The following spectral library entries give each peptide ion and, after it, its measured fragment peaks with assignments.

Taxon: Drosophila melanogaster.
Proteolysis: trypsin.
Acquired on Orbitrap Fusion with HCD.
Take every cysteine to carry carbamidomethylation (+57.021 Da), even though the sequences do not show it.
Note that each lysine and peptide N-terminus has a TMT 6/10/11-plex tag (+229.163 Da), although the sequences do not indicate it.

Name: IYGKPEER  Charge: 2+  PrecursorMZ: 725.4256
110.071 [18]
116.889 [6]
123.677 [6]
155.081 [7]
155.126 [8]
159.133 [8]
169.455 [7]
175.119 [41] y1
176.159 [7]
185.228 [6]
186.152 [7]
186.508 [7]
227.962 [19]
230.170 [100] tag ion
236.681 [6]
248.180 [7]
259.188 [6]
304.161 [45] y2
315.259 [22] a1
324.327 [7]
343.254 [33] b1
347.336 [8]
376.275 [11]
432.296 [6]
474.733 [6]
501.287 [11]
506.316 [11] b2
530.255 [14] y4
532.134 [6]
546.344 [13]
554.303 [12] y7^2+
568.082 [6]
638.345 [7]
647.374 [18]
695.410 [19]
716.915 [43] p-17^2+
762.470 [9]
763.469 [15]
804.454 [6]
824.399 [7]
892.598 [10] a4
920.598 [17] b4
944.534 [10] y6
1090.572 [7] y7-17
1095.941 [8]
1107.597 [37] y7
1146.691 [9] b6
1220.681 [14]
1274.696 [18]
1275.700 [21]
1277.692 [9]
1291.721 [94]
1294.727 [41]
1295.724 [43]
1389.629 [8]
Assignment confidence: almost certain

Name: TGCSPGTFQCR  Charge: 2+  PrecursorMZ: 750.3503
110.071 [10]
120.081 [39] imm. F
133.043 [10] imm. C(cam)
158.092 [12] y1-17
173.149 [10]
175.119 [34] y1
176.159 [10]
186.153 [7]
188.159 [10]
227.960 [9]
230.170 [100] tag ion
238.119 [6] internal PGT-18
256.128 [6] internal PGT
303.222 [13] a1
318.123 [16] y2-17
331.218 [21] b1
335.148 [12] y2
376.276 [16]
388.238 [9] b2
390.200 [6]
406.147 [7]
429.155 [6]
457.260 [7]
463.207 [6] y3
504.244 [17]
520.273 [18] a3
531.255 [7] internal PGTFQ
548.269 [30] b3
576.223 [6]
607.306 [25] a4
617.288 [8] b4-18
617.327 [7]
635.301 [38] b4
687.419 [10]
692.904 [24]
701.418 [76]
701.910 [7]
704.844 [8]
710.422 [44]
728.335 [9]
741.341 [13] p-18^2+
789.375 [19] b6
805.365 [8]
846.394 [6]
848.370 [18] y7-17
862.426 [14] a7
865.398 [35] y7
872.410 [14] b7-18
890.422 [25] b7
952.431 [15] y8
1009.494 [10] a8
1037.487 [11] b8
1112.456 [8] y9
1165.543 [6] b9
1169.480 [36] y10
1172.657 [7]
1243.703 [14]
1247.708 [7]
1270.529 [22]
1296.752 [6]
1299.541 [6]
1324.535 [10]
1341.566 [65]
1344.575 [40]
Assignment confidence: almost certain

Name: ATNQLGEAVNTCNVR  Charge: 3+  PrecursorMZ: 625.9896
133.043 [4] imm. C(cam)
143.118 [9] internal LG-28
158.092 [5] y1-17
171.113 [6] internal LG
175.119 [22] y1
187.071 [19] internal GE
187.633 [6]
216.098 [6] internal TN
226.082 [8]
230.170 [39] tag ion
249.647 [10]
258.108 [7] internal GEA
258.652 [15]
267.165 [17]
273.212 [5] a1
274.187 [5] y2
301.207 [18] b1
301.243 [9]
322.681 [13]
329.238 [8]
348.200 [9]
356.713 [7]
376.275 [6]
379.223 [5]
384.244 [6] b2-18
388.230 [5] y3
402.255 [25] b2
407.734 [5]
458.281 [11]
463.307 [8]
488.303 [6] a3
516.298 [46] b3
533.324 [26]
548.260 [12] y4
571.365 [5]
616.361 [27] a4
644.356 [100] b4
649.308 [17] y5
679.382 [7]
680.385 [8]
729.445 [5] a5
745.340 [6] y6-18
746.324 [12] y6-17
757.440 [17] b5
763.350 [54] y6
788.442 [6]
793.469 [7]
797.435 [5] b6-17
814.461 [19] b6
845.392 [4] y7-17
862.419 [27] y7
893.486 [4]
915.509 [6] a7
922.511 [11]
933.456 [23] y8
943.504 [17] b7
1014.541 [8] b8
1021.580 [6]
1062.497 [8] y9
1092.618 [29]
1095.625 [14]
1096.624 [16]
1102.493 [4] y10-17
1119.520 [32] y10
Assignment confidence: almost certain

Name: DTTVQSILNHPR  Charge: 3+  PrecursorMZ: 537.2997
110.071 [52] imm. H
112.087 [3] imm. R-17
115.087 [4]
136.076 [12]
143.118 [5]
158.092 [4] y1-17
158.117 [9]
171.076 [4]
173.128 [8]
175.119 [19] y1
181.061 [3]
198.087 [8]
205.119 [5] y3^2+
212.139 [5]
224.114 [4] internal NH-28
228.134 [6] internal VQ
230.170 [28] tag ion
235.082 [6]
245.114 [4]
252.109 [12] internal NH
255.145 [18] y2-17
256.139 [4]
272.171 [35] y2
285.682 [5]
291.165 [10]
314.192 [3]
314.678 [5]
345.197 [18] b1
355.686 [17]
365.192 [9] internal LNH
376.275 [9]
392.204 [5] y3-17
409.230 [14] y3
418.250 [7] a2
428.234 [4] b2-18
433.297 [12]
444.265 [6]
446.244 [27] b2
490.318 [4]
503.266 [21]
506.246 [9] y4-17
519.298 [19] a3
523.273 [29] y4
529.282 [36] b3-18
547.292 [100] b3
602.332 [6]
618.366 [15] a4
619.331 [6] y5-17
628.350 [4] b4-18
636.357 [48] y5
646.360 [46] b4
663.389 [5]
689.392 [4]
725.433 [5]
749.441 [15] y6
774.418 [20] b5
819.449 [5] y7-17
836.472 [40] y7
843.440 [13] b6-18
861.450 [14] b6
915.497 [4]
916.494 [8]
947.505 [9] y8-17
964.530 [11] y8
Assignment confidence: almost certain

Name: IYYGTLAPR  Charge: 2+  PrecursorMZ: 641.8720
110.071 [14]
112.087 [9] imm. R-17
115.086 [4]
120.081 [16]
136.076 [20] imm. Y
140.082 [7]
158.092 [7] y1-17
167.093 [31]
175.119 [28] y1
176.159 [8]
186.153 [7]
188.159 [7]
201.123 [5]
227.956 [8]
230.169 [100] tag ion
255.145 [26] y2-17
267.149 [4]
272.171 [10] y2
299.139 [5]
315.259 [18] a1
326.182 [5] y3-17
343.208 [4] y3
343.254 [17] b1
345.198 [7]
358.229 [4]
376.274 [16]
377.236 [4]
447.312 [7]
456.292 [3] y4
478.323 [4] a2
490.319 [4]
490.359 [4]
506.317 [11] b2
529.317 [7]
562.339 [5]
614.361 [4] y6
662.402 [3]
662.860 [3]
669.382 [6] b3
675.420 [4]
690.847 [4]
723.360 [5]
726.401 [12] b4
734.373 [4]
777.428 [9] y7
783.425 [4]
794.395 [4]
799.453 [8] a5
803.372 [8]
806.436 [4]
809.442 [8] b5-18
827.449 [26] b5
869.461 [4]
881.446 [3]
896.446 [4]
912.537 [3]
940.487 [16] y8
991.584 [4]
1011.574 [7] b7
1053.571 [9]
1124.615 [31]
1125.612 [35]
1127.622 [14]
1128.614 [19]
Assignment confidence: almost certain